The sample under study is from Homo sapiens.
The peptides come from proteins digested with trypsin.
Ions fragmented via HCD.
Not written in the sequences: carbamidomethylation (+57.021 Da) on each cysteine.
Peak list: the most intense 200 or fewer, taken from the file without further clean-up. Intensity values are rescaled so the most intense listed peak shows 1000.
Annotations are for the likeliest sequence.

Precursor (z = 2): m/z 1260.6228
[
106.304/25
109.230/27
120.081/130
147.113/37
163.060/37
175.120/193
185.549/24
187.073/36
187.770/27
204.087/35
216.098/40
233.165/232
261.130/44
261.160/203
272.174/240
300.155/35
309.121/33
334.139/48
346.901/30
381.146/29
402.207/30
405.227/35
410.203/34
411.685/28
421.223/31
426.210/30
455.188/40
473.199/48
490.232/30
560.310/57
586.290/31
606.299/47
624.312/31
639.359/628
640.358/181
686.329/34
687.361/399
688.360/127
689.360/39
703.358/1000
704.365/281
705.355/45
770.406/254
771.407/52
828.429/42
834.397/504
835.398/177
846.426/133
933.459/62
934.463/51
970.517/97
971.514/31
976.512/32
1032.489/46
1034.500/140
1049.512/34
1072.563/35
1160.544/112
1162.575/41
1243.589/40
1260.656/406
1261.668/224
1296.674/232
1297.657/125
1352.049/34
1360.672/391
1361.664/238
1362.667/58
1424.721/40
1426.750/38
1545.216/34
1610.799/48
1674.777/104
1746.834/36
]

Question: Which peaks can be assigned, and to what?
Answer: y1 = 175.120 | y3 = 421.223 | y5 = 606.299 | y6 = 703.358 | y7 = 834.397 | y8 = 933.459 | y9 = 1034.500 | y10 = 1162.575 | y12 = 1360.672 | y15 = 1674.777 | b2 = 261.160 | b5 = 560.310 | b8 = 846.426 | b10 = 1032.489 | b11 = 1160.544 | y6-CH4SO = 639.359 | y6-NH3 = 686.329 | y9-CH4SO = 970.517 | y12-CH4SO = 1296.674 | y15-CH4SO = 1610.799 | b8-H2O = 828.429 | a2 = 233.165 | internal GE = 187.073 | internal SQ = 216.098 | internal IGE = 300.155 | imm F = 120.081 | y6-CH4SO 13C = 640.358 | y6 13C = 704.365 | y7 13C = 835.398 | y8 13C = 934.463 | y9-CH4SO 13C = 971.514 | y12 13C = 1361.664 | y12 13C2 = 1362.667

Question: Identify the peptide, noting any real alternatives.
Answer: {"FIIGESQAGEQPTQTVMPGQVM[Oxidation]R": "confident"}